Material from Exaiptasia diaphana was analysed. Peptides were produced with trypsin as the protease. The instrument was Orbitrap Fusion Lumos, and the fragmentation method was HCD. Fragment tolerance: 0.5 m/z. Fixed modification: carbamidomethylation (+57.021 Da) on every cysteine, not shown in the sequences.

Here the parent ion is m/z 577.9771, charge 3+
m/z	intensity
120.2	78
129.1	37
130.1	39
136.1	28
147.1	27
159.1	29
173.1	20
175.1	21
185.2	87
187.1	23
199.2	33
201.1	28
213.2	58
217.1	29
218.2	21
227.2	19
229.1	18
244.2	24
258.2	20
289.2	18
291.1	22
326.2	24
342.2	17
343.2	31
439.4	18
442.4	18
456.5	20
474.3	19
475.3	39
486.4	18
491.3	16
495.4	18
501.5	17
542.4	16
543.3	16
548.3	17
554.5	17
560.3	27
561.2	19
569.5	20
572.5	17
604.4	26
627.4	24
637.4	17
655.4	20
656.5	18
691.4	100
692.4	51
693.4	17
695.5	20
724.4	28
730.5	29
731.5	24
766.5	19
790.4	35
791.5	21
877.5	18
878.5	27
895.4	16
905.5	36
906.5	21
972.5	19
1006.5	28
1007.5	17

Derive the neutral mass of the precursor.
It is 1730.909 Da, since (m/z − 1.00728) × 3 gives that value.

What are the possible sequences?
LVILDTATDVSEWAAK
Estimated probability: 99%
Alternative assignments: none found

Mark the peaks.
{"y1-18": 129.1, "y1": 147.1, "immonium W": 159.1, "a2": 185.2, "b2": 213.2, "y2": 218.2, "y3": 289.2, "b3": 326.2, "b4": 439.4, "y4": 475.3, "b5": 554.5, "y5": 604.4, "a6": 627.4, "b6-18": 637.4, "b6": 655.4, "y6": 691.4, "y6 isotope": 692.4, "y7": 790.4, "y7 isotope": 791.5, "y8": 905.5, "y8 isotope": 906.5, "y9": 1006.5, "y9 isotope": 1007.5}

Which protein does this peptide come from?
Glucosamine-6-phosphate isomerase (A0A913XXM3), residues 3 to 18.

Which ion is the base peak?
The peak at m/z 691.4 is y6: the last 6 residues (SEWAAK), charge 1+.